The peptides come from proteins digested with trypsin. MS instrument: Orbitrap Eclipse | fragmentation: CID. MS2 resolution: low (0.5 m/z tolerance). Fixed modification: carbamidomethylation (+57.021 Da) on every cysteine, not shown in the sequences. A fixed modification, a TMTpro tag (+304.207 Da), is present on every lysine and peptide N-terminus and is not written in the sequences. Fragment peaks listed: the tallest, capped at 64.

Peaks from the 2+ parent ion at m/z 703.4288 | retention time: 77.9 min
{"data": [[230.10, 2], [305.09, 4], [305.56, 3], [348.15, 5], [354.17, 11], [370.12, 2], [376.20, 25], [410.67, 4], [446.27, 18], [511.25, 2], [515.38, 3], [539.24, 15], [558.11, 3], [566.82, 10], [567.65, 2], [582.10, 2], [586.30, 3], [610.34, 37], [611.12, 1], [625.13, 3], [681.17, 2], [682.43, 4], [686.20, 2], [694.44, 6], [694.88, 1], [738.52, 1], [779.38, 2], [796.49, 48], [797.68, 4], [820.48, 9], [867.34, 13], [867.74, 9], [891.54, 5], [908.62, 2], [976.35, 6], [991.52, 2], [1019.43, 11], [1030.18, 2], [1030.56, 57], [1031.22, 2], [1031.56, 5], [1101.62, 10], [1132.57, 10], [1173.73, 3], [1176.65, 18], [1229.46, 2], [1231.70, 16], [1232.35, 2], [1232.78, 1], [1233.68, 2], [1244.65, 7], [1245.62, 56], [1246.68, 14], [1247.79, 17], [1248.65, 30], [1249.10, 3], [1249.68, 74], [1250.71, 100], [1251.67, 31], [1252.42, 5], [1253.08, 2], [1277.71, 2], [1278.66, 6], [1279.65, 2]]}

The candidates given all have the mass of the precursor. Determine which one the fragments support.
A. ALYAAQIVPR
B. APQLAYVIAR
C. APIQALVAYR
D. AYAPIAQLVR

(D)
In terms of matched b and y ions, the counts are 4 for A, 4 for B, 7 for C and 13 for D.

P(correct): 99%
What each peak is: y9 at 1030.56; y7 at 796.49; b3 at 610.34; b1 at 376.20; b9 at 1231.70; b2 at 539.24; y8 at 867.34; b7 at 1019.43; b8 at 1132.57; b5 at 820.48; p-18^2 at 694.44; a1 at 348.15; b6 at 891.54; y7 M+1 at 797.68; y6-17 at 682.43; y4 at 515.38; y5 at 586.30; y3-17 at 370.12; a2 at 511.25